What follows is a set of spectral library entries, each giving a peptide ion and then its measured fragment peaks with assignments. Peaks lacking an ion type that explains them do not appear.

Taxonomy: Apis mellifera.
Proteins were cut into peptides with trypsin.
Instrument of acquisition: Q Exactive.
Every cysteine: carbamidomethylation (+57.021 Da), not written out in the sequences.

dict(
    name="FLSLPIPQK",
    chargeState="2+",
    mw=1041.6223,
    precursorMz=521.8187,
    mz_values=[120.081,129.102,130.086,147.113,173.128,183.149,201.123,211.144,226.118,233.164,257.161,258.144,261.159,275.170,298.176,330.180,348.192,354.213,355.198,372.223,436.253,485.305,582.361,695.441,782.481,895.548],
    intensity_values=[69,15,5,8,4,7,4,5,24,44,2,3,15,4,7,16,9,5,2,100,1,2,24,3,15,1],
    annotation=["imm. F","y1-18","y1-17","y1","internal-LS-28","internal-LP-28","internal-LS","internal-LP","internal-PQ","a2","y2-18","y2-17","b2","y2","internal-SLP","b3-18","b3","y3-18","y3-17","y3","internal-PIPQ","y4","y5","y6","y7","y8"]
)
Posterior probability: 0.99